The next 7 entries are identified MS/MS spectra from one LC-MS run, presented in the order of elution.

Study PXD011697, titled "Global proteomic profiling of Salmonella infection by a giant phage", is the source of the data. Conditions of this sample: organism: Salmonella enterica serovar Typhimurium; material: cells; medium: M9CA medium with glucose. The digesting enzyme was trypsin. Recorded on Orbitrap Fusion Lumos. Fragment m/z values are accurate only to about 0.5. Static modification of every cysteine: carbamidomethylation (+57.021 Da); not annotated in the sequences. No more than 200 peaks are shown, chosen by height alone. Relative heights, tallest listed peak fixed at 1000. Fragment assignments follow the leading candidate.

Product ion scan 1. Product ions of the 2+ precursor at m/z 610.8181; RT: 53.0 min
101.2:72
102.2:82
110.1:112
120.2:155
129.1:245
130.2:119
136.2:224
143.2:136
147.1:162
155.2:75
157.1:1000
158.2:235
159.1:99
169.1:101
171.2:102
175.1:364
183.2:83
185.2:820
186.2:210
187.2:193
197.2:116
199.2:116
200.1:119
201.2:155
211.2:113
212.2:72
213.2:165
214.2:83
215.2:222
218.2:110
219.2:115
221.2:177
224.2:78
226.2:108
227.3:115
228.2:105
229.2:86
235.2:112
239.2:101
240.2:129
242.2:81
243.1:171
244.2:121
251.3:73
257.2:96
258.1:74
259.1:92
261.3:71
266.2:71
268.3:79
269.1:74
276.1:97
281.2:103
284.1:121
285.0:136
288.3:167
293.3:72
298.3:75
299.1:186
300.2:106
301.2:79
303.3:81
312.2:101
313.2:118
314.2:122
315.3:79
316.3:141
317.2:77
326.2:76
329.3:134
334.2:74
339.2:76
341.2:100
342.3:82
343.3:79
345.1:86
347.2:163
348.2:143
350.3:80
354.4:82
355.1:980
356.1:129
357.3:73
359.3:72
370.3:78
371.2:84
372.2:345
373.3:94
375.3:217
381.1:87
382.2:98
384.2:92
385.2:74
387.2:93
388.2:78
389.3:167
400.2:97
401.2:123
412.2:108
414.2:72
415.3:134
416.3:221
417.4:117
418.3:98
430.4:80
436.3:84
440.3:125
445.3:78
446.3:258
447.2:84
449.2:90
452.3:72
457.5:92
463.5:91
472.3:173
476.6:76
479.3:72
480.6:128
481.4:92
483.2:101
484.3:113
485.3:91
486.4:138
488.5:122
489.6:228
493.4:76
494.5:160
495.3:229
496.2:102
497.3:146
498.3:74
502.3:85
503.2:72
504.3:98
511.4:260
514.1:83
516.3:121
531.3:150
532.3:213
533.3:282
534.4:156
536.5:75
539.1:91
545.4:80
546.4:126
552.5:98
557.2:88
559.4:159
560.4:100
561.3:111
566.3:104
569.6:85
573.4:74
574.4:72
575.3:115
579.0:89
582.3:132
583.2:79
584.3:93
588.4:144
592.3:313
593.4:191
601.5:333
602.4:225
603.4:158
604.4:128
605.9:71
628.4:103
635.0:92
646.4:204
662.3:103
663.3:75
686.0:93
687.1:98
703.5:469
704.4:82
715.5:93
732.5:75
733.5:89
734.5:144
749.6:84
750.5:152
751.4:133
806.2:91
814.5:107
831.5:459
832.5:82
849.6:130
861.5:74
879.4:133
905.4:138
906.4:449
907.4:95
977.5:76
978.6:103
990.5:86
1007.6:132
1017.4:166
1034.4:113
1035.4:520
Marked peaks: a1 102.2, y1-H2O 157.1, y1 175.1, a2 215.2, b2 243.1, y2 288.3, b3-H2O 372.2, b3-H2O isotope 373.3, y3 375.3, y4 446.3, y4 isotope 447.2, y5 559.4, b5 575.3, p-H2O 2+ 601.5, y6 646.4, b6 662.3, y7 703.5, y7 isotope 704.4, y8 831.5, y8 isotope 832.5, y9 978.6
Best hit: ELM(ox)QGSLASLR, 99%
PTMs: oxidation on M3
Formula: C50H89N15O18S
Theoretical neutral mass: 1219.6231 Da
Precursor error: -1.2 ppm

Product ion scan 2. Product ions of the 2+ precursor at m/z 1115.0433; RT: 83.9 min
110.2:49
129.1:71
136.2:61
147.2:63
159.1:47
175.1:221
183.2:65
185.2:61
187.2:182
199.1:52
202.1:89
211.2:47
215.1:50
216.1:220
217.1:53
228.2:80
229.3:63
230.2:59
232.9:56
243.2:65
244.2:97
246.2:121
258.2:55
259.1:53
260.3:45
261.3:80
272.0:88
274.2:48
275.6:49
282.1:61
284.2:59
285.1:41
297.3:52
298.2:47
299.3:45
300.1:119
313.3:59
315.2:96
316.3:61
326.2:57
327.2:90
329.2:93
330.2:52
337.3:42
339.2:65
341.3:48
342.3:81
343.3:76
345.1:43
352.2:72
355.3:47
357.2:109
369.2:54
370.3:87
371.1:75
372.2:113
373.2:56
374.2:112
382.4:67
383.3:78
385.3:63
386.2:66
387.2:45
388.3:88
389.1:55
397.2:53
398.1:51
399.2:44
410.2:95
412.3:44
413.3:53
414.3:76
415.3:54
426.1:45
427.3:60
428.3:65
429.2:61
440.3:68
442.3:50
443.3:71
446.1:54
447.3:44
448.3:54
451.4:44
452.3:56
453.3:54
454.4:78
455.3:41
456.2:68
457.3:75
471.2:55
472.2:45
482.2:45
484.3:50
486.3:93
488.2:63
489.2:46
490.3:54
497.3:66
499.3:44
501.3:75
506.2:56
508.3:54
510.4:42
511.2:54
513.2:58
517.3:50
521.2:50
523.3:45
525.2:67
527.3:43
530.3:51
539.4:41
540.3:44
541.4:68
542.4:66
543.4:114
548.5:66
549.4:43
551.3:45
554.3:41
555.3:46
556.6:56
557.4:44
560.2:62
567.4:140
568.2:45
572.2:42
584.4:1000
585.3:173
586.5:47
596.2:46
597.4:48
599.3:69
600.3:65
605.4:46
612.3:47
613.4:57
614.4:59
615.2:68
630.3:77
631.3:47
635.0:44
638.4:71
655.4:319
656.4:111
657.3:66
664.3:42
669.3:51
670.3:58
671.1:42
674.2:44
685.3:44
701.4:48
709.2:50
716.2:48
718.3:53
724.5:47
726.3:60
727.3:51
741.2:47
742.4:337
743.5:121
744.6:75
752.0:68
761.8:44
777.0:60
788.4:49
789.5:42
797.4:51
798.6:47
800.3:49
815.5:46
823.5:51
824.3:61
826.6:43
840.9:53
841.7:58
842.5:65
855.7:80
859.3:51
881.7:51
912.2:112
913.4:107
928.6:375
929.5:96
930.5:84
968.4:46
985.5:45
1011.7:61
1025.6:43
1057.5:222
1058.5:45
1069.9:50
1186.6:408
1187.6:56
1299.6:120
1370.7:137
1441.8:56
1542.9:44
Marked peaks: y1 175.1, b2 187.2, y2 246.2, a3 272.0, b3-H2O 282.1, b3 300.1, y3-NH3 357.2, y3 374.2, a4 386.2, b4-NH3 397.2, b4 414.3, b5-NH3 484.3, b5 501.3, a6 530.3, b6-H2O 540.3, y5 584.4, y5 isotope 585.3, y6-NH3 638.4, y6 655.4, y6 isotope 656.4, b7-H2O 669.3, b7-NH3 670.3, y7 742.4, y7 isotope 743.5, b8 788.4, y8 928.6, y8 isotope 929.5, b10 930.5, y9 1057.5, y9 isotope 1058.5, y10 1186.6, y10 isotope 1187.6, y11 1299.6, y12 1370.7, y13 1441.8, y14 1542.9
Best hit: DALNSGETAALEEWSAPIQAR, 99%
PTMs: none
Formula: C95H149N27O35
Theoretical neutral mass: 2228.0709 Da
Precursor error: +0.5 ppm

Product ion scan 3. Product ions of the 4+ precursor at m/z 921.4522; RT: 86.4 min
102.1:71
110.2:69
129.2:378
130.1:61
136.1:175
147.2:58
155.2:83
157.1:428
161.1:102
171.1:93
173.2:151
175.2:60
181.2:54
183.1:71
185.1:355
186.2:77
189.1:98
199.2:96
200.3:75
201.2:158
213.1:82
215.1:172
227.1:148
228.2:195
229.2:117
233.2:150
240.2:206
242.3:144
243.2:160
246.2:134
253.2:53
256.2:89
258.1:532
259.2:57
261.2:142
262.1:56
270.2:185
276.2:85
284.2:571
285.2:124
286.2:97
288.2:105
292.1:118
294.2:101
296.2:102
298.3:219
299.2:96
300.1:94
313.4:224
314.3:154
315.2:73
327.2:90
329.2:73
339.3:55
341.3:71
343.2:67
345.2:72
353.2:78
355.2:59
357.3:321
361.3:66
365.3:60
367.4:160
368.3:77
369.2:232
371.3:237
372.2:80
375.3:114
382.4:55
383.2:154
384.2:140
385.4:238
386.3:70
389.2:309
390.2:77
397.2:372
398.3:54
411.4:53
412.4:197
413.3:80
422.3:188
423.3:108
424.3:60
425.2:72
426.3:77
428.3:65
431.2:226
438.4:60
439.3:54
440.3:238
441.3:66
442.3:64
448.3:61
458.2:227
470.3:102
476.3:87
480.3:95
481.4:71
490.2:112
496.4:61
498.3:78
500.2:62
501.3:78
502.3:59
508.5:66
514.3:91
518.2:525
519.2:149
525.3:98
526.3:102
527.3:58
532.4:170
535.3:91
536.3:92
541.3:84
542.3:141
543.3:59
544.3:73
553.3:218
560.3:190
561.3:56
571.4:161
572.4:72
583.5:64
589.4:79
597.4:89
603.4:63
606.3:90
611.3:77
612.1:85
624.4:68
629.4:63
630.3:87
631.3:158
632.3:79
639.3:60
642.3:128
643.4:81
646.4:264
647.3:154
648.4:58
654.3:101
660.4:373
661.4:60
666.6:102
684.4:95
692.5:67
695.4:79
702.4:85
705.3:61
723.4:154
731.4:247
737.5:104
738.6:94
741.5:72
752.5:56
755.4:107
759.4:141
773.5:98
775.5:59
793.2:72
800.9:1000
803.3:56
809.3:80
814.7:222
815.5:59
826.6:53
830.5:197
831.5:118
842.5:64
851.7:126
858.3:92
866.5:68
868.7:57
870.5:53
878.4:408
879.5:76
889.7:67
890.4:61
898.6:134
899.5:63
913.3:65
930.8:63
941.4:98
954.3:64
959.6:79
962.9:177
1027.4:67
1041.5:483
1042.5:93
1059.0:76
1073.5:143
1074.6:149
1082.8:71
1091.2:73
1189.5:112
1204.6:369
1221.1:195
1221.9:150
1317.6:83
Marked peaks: Imm-H 110.2, y1-H2O 129.2, Imm-Y 136.1, y1 147.2, a2 161.1, b2-H2O 171.1, b2 189.1, b3-H2O 258.1, b3 or y2-H2O 276.2, y2 294.2, b4 389.2, b4 isotope 390.2, y3 431.2, b5-H2O 458.2, b5 476.3, y4 518.2, y4 isotope 519.2, b6 589.4, y5 631.3, y5 isotope 632.3, b7 702.4, b8-H2O 755.4, y6 759.4, b8 773.5, y7 830.5, y7 isotope 831.5, y8 959.6, y9 1073.5, y20 2+ 1221.1
Best hit: TSSLSILAIAGVEPYQEKPGEEYM(ox)NEAQLSHFK, 90%
PTMs: oxidation on M24
Formula: C163H252N40O55S
Theoretical neutral mass: 3681.7872 Da
Precursor error: -2.0 ppm

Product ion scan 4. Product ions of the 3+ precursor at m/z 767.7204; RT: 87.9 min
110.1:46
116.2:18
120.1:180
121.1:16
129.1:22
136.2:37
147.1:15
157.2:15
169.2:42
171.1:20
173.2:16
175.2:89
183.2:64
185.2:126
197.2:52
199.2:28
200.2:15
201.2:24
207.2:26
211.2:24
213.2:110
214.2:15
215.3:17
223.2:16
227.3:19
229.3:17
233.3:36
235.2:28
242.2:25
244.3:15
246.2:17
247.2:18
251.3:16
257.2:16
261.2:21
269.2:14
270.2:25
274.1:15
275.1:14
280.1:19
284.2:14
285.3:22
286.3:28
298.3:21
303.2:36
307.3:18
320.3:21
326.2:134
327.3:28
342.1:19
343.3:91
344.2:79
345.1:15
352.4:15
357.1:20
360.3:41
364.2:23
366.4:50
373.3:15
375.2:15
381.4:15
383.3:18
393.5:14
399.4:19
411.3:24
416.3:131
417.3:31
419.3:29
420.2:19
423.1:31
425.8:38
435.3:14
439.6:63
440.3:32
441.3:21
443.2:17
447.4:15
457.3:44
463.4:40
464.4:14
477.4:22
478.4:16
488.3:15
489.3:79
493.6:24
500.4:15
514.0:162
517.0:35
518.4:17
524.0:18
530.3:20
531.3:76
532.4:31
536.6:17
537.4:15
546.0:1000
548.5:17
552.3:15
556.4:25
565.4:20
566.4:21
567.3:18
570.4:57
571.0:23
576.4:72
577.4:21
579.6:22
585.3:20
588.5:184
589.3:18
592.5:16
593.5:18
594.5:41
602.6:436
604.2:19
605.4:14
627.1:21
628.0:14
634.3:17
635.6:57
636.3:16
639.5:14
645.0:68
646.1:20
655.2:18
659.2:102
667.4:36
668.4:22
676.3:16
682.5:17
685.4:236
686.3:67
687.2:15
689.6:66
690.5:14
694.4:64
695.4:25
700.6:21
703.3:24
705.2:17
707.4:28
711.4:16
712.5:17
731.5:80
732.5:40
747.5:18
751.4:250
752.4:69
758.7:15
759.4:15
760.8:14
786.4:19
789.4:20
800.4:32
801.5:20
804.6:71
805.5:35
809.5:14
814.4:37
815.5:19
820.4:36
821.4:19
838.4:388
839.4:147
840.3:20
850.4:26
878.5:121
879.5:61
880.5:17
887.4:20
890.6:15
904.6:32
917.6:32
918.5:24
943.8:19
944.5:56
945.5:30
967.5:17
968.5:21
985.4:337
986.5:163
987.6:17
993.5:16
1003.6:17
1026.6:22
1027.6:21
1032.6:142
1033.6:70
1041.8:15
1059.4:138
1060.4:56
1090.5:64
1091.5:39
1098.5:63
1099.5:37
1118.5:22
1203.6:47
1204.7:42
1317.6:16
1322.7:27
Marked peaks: Imm-H 110.1, Imm-F 120.1, Imm-Y 136.2, y1 175.2, y2 303.2, y3 416.3, y3 isotope 417.3, y4 531.3, y4 isotope 532.4, b9 2+ 546.0, b10 2+ 602.6, b11 2+ 659.2, y5 694.4, y5 isotope 695.4, b6 731.5, y6 751.4, y6 isotope 752.4, y7-H2O 820.4, y7-H2O isotope 821.4, y7 838.4, y7 isotope 839.4, b7 878.5, b7 isotope 879.5, y8-NH3 968.5, y8 985.4, y8 isotope 986.5, b9 1090.5, b9 isotope 1091.5, y9 1098.5, y9 isotope 1099.5, b10 1203.6, b10 isotope 1204.7
Best hit: LGM(ox)LHYFPDLLFSGYDIQR, 90%
PTMs: oxidation on M3
Formula: C108H157N25O29S
Theoretical neutral mass: 2300.1300 Da
Precursor error: +4.1 ppm

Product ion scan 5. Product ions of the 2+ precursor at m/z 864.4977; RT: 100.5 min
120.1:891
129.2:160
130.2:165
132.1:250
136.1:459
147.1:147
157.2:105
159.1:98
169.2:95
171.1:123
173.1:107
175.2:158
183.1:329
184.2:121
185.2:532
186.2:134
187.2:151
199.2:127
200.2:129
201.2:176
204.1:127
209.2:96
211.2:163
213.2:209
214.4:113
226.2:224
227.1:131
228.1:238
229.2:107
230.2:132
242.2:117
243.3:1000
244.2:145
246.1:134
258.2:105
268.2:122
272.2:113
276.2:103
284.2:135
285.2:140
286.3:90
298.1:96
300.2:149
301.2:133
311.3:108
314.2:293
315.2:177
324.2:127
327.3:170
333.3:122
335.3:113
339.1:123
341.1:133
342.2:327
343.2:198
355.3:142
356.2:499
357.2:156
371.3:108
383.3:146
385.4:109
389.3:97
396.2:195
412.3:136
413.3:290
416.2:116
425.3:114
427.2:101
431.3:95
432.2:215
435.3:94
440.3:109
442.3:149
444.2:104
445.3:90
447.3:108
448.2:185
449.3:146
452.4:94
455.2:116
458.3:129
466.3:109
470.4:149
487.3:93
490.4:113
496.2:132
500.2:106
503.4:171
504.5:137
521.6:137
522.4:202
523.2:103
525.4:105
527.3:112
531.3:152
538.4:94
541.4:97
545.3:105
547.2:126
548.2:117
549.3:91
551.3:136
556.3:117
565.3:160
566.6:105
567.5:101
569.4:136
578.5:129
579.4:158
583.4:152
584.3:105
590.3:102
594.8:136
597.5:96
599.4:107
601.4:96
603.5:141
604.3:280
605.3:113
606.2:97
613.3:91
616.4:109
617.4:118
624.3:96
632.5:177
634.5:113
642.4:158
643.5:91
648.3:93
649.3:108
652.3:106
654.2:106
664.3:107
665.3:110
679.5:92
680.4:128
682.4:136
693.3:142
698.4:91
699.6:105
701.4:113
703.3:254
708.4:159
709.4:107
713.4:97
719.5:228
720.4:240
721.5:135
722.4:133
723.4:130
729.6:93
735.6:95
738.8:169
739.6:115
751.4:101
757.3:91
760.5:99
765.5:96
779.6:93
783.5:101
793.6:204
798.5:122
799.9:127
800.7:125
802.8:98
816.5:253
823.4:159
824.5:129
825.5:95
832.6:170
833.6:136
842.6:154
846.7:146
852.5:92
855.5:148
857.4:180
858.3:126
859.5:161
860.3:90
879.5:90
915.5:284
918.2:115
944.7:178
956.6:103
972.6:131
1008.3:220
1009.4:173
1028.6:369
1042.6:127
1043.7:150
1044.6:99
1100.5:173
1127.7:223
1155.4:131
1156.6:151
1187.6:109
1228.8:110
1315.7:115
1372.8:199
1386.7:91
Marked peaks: y1 147.1, y2 204.1, b2 243.3, b3-NH3 339.1, b3 356.2, b3 isotope 357.2, b4 413.3, y4 432.2, b5 500.2, y5 531.3, b6 601.4, y7 703.3, y8 816.5, p-H2O 2+ 855.5, y9 915.5, y10 1028.6, y11 1127.7, y12 1228.8, y13 1315.7, y14 1372.8
Best hit: NQLGSTVIVLATVVEGK, 99%
PTMs: none
Formula: C76H134N20O25
Theoretical neutral mass: 1726.9829 Da
Precursor error: -1.2 ppm

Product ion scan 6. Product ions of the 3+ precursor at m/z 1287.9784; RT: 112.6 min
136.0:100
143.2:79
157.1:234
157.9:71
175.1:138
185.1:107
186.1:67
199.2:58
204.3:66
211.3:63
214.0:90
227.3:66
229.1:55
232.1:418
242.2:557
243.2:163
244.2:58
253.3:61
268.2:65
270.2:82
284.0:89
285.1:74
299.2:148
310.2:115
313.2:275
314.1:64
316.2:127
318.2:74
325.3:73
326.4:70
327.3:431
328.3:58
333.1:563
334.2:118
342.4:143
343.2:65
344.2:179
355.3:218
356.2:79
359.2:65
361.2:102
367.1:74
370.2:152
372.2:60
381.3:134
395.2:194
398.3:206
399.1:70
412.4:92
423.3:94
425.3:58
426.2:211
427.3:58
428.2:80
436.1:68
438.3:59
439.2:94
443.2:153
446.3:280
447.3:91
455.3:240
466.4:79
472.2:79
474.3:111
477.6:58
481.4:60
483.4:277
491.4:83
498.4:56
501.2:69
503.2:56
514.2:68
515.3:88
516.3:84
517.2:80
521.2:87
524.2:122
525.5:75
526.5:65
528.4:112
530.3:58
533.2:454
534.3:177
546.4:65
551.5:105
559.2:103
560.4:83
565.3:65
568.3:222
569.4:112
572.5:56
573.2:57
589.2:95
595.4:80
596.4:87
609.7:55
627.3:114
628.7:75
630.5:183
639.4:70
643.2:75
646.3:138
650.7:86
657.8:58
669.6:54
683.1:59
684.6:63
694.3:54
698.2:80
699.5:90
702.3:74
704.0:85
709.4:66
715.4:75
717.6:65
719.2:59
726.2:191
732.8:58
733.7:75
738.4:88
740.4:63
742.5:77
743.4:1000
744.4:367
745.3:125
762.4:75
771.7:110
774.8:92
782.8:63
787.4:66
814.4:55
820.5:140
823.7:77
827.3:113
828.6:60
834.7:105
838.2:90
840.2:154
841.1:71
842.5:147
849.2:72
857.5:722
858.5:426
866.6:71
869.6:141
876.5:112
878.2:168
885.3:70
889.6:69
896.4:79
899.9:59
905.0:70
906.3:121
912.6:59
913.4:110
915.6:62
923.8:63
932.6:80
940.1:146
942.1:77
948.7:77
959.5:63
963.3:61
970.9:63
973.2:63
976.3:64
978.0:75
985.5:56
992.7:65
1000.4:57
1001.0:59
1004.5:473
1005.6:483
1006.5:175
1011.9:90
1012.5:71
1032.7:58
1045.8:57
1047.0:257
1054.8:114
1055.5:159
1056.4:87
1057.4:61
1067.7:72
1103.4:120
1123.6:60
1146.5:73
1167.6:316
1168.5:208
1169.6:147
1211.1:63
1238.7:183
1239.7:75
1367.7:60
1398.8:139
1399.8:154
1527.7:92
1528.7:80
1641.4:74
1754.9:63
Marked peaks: Imm-Y 136.0, a2 or y1-H2O 157.1, y1 175.1, b2 185.1, y2 232.1, b3 242.2, y3-NH3 316.2, a4 327.3, y3 333.1, b4 355.3, b5 426.2, b5 isotope 427.3, y4-H2O 428.2, y4 446.3, y4 isotope 447.3, a6 455.3, b6 483.4, y5-H2O 515.3, y5 533.2, y5 isotope 534.3, b7 596.4, y6 646.3, y7 or b8 743.4, y8 or b10 857.5, y9 1004.5, b21 2+ 1005.6, b22 2+ 1055.5, b12 1123.6, y10 1167.6, y10 isotope 1168.5, y11 1238.7, y11 isotope 1239.7, y12 1398.8, y13 1527.7, y13 isotope 1528.7
Best hit: ALGIAGIFGGEHSGVNGETQNVLLECAYFNPLSITGR, 99%
PTMs: only the fixed ones
Formula: C170H265N47O54S
Theoretical neutral mass: 3860.9156 Da
Precursor error: -0.6 ppm

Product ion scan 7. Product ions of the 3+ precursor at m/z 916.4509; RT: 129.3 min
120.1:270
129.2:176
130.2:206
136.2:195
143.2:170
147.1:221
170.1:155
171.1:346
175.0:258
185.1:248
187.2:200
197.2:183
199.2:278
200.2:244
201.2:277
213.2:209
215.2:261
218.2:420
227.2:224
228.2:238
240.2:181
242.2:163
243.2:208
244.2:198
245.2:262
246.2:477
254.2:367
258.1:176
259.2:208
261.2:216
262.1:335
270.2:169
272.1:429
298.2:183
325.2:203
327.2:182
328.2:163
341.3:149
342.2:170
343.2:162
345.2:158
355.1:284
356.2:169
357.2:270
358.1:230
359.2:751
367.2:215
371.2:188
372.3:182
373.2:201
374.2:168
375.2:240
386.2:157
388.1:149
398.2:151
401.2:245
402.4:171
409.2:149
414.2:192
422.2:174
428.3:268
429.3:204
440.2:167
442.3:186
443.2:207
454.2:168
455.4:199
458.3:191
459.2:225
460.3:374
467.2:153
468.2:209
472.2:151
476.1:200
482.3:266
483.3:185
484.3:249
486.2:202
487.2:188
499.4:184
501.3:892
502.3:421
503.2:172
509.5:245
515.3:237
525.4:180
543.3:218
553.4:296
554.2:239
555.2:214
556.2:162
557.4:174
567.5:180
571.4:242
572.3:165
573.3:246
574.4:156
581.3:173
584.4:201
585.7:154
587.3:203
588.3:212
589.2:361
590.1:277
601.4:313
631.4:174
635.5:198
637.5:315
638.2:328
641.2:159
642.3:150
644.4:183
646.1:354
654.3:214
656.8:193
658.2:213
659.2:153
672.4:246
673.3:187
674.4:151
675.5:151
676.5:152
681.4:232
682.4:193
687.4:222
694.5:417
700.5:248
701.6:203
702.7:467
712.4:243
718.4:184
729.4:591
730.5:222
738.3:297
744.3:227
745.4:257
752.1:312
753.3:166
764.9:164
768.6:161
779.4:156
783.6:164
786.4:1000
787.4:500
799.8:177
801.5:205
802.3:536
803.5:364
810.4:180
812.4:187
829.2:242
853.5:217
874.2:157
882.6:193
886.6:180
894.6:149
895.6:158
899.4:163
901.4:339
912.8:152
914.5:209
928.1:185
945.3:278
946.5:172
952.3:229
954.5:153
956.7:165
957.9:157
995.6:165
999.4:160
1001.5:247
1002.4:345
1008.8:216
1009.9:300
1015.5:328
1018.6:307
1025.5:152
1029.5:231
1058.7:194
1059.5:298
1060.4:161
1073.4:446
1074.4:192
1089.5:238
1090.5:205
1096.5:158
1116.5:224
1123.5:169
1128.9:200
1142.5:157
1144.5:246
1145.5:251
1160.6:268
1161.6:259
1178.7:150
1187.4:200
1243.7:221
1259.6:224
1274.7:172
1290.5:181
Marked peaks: Imm-F 120.1, y1 147.1, y2 218.2, b4-H2O 442.3, b4 460.3, b5 589.2, y6 738.3, b14 2+ 801.5, b16 2+ 901.4, y8 946.5
Best hit: LAFQEITIEELNVTVTAHEMEMAK, 85%; or anything else, 15%
PTMs: none
Formula: C120H195N29O40S2
Theoretical neutral mass: 2746.3558 Da
Precursor error: -9.1 ppm